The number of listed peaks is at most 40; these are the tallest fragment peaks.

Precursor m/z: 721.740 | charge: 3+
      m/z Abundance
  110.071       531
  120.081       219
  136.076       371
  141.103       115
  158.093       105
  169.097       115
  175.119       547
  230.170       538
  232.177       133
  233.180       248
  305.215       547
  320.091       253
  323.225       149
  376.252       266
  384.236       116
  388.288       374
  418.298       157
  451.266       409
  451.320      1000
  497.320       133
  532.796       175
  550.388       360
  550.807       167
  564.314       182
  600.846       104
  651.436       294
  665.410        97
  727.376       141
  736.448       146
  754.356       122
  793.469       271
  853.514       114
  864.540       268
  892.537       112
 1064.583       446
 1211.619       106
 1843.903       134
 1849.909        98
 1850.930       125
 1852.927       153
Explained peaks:
  451.32 y1
  550.39 y2
  651.44 y3
  853.51 y5
  384.24 b3
  497.32 b4
  665.41 b6
  736.45 b7
  793.47 b8
  892.54 b9
  1064.58 b11
  532.80 b11++
  1211.62 b12
  864.54 a9
  320.09 GDM[Oxidation] internal
  305.22 tag ion
Ranking:
- LNRLPAAGVGDM[Oxidation]VMATVK[TMTpro] (98%)
Modified residues: oxidation on M12 and a TMTpro tag on K18
Formula: C87[13C]7H164N24[15N]2O27S2
Monoisotopic mass: 2162.1876 Da
Cleavages seen: 12 of 17
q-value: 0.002
From protein: Large ribosomal subunit protein uL14 (RPL23, P62829)
Position in protein: 49-66
Taxon: Homo sapiens
Measured neutral mass: 2162.198 Da
Order not fixed by the main ion series: L1-R3, P5-A6, G10-D11, M14-A15

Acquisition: The biological material was derived from Homo sapiens. Experimental condition: strain: LNCaP; material: nuclear lysate. The sample was digested using trypsin. Note that the data were acquired on Orbitrap Exploris 480 with HCD fragmentation.